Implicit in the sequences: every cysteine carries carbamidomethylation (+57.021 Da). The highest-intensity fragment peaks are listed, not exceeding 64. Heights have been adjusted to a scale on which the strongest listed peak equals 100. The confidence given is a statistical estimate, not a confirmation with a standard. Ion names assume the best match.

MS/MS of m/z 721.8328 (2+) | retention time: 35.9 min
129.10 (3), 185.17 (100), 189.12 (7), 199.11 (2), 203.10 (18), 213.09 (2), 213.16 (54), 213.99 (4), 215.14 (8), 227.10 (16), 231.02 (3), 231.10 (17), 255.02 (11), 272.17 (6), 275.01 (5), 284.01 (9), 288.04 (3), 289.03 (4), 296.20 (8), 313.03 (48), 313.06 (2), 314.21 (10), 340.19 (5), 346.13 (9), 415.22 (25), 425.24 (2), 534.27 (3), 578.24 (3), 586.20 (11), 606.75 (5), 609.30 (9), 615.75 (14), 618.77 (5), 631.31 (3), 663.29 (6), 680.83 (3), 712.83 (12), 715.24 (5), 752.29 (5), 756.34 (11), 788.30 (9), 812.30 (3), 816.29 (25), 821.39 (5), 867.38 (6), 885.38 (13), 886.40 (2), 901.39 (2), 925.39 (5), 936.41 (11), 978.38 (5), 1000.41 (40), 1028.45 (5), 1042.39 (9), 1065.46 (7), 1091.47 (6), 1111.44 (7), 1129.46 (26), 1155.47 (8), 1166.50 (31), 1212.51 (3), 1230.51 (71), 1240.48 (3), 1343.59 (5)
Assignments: 189.12 (y2+), 415.22 (y4+), 609.30 (y6+), 756.34 (y7+), 885.38 (y8+), 1000.41 (y9+), 1129.46 (y10+), 1230.51 (y11+), 615.75 (y11++), 1343.59 (y12+), 213.16 (b2+), 314.21 (b3+), 1028.45 (b9+), 534.27 (y5-H2O+), 821.39 (y8-CH4SO+), 867.38 (y8-H2O+), 936.41 (y9-CH4SO+), 1065.46 (y10-CH4SO+), 1111.44 (y10-H2O+), 1166.50 (y11-CH4SO+), 1212.51 (y11-H2O+), 606.75 (y11-H2O++), 663.29 (y12-H2O++), 296.20 (b3-H2O+), 425.24 (b4-H2O+), 618.77 (b11-H2O++), 185.17 (a2+), 712.83 (precursor-H2O++), 199.11 (PE-CO internal), 203.10 (TE-CO internal), 213.09 (TE-H2O internal), 215.14 (LT internal), 227.10 (PE internal), 231.10 (TE internal), 340.19 (PEI internal), 346.13 (TED internal)
Sequences that fit:
1) VLTEDEM(+15.99)GHPEIG: 99%
Formula: C60H95N15O24S; Error: +8.0 ppm; Backbone bonds with an ion: 9 of 12; Residues the ladder does not order: G8-H9, P10-E11, I12-G13

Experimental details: Derived from Homo sapiens. Fragmentation was done with HCD.